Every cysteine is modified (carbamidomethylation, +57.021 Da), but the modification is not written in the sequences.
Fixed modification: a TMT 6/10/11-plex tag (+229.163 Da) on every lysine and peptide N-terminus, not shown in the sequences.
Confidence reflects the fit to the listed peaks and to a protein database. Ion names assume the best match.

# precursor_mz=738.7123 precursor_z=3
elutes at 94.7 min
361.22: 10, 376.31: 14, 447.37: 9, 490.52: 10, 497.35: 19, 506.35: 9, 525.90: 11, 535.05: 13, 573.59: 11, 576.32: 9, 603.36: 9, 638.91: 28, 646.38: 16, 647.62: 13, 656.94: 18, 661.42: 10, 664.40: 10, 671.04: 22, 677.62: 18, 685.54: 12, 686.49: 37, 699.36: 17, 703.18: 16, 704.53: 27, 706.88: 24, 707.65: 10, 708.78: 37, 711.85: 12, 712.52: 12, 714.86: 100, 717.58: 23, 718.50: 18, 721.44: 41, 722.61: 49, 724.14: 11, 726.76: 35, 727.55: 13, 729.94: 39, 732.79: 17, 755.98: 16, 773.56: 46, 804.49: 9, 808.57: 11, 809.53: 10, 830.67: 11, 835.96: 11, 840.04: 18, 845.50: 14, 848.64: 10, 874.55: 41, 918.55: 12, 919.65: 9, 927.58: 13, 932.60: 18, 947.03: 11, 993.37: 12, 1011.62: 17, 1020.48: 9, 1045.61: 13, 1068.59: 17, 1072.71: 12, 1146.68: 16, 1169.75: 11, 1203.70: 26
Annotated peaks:
y3 361.22
y6 686.49
y7 773.56
y8 874.55
y9 1011.62
y9++ 506.35
y10 1068.59
y10++ 535.05
y11 1169.75
y13++ 685.54
b5 845.50
b6 932.60
b7 1045.61
b8 1146.68
b9 1203.70
b10++ 671.04
b11++ 721.44
b15++ 927.58
b12-H2O++ 755.98
b13-H2O++ 804.49
b15-H2O++ 918.55
Proposed sequence: PNCIMSLTGHTSPVESVR (confident, 99%)
Calculated monoisotopic mass: 2213.1136 Da; Precursor mass error: +0.7 ppm; Share of listed intensity explained: 34%; Bonds covered: 9 of 17; Measured neutral mass: 2213.115 Da; Residues the ladder does not order: P1-M5, P13-E15, S16-R18

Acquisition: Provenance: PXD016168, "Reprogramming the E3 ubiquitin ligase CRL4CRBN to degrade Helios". The sample derives from Homo sapiens. Experimental condition: run type: fraction series; strain: Jurkat; material: cells; health: T-cell acute lymphoblastic leukemia cell line; time: 4 hours; tmt channels: vehicle (DMSO) x3, ALV1 1 µM, ALV2 1 µM; fraction: 16. The digesting enzyme was trypsin. Spectra were acquired by CID fragmentation; the instrument was Orbitrap Fusion Lumos. The fragment scans are low resolution (about ±0.5 m/z).